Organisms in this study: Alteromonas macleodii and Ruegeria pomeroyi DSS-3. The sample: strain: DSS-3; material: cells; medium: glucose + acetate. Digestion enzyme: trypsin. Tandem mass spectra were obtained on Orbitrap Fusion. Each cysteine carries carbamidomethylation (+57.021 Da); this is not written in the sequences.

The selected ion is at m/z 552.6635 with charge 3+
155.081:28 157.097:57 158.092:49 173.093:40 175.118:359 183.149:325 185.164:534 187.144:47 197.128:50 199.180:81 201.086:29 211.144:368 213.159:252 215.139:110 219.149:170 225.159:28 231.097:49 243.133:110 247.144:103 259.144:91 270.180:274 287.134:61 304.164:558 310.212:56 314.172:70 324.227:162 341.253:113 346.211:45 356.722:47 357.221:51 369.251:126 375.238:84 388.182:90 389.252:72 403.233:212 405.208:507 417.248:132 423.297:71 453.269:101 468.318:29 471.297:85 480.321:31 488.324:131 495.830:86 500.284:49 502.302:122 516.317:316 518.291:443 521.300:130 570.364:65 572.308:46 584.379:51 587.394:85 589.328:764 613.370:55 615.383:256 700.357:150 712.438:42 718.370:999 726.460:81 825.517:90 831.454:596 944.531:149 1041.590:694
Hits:
#1 VLGVFVPLIEALTER | 99%
Mods: none
Molecular formula: C78H130N18O21
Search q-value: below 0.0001
From protein: Glutamate racemase (murI, Q5LS93)
Taxon: Ruegeria pomeroyi
Neutral mass: 1654.969 Da
Order not fixed by the main ion series: V1-L2
Annotation:
| m/z | ion |
|---|---|
| 175.12 | y1 +R |
| 304.16 | y2 +E |
| 405.21 | y3 +T |
| 518.29 | y4 +L |
| 589.33 | y5 +A |
| 718.37 | y6 +E |
| 831.45 | y7 +I |
| 944.53 | y8 +L |
| 1041.59 | y9 +P |
| 521.30 | y9++ |
| 213.16 | b2 +VL |
| 270.18 | b3 +G |
| 369.25 | b4 +V |
| 516.32 | b5 +F |
| 615.38 | b6 +V |
| 712.44 | b7 +P |
| 825.52 | b8 +L |
| 158.09 | y1-NH3 |
| 287.13 | y2-NH3 |
| 388.18 | y3-NH3 |
| 500.28 | y4-H2O |
| 572.31 | y5-NH3 |
| 700.36 | y6-H2O |
| 185.16 | a2 |
| 341.25 | a4 |
| 488.32 | a5 |
| 587.39 | a6 |
| 157.10 | internal GV |
| 173.09 | internal EA-CO |
| 183.15 | internal PL-CO |
| 187.14 | internal LT-CO |
| 197.13 | internal VP |
| 201.09 | internal EA |
| 211.14 | internal PL |
| 215.14 | internal LT |
| 219.15 | internal VF-CO |
| 231.10 | internal TE |
| 243.13 | internal IE |
| 247.14 | internal VF |
| 310.21 | internal VPL |
| 314.17 | internal IEA |
| 324.23 | internal PLI |
| 346.21 | internal VFV |
| 403.23 | internal GVFV |
| 417.25 | internal LGVF |
| 423.30 | internal VPLI |
| 453.27 | internal PLIE |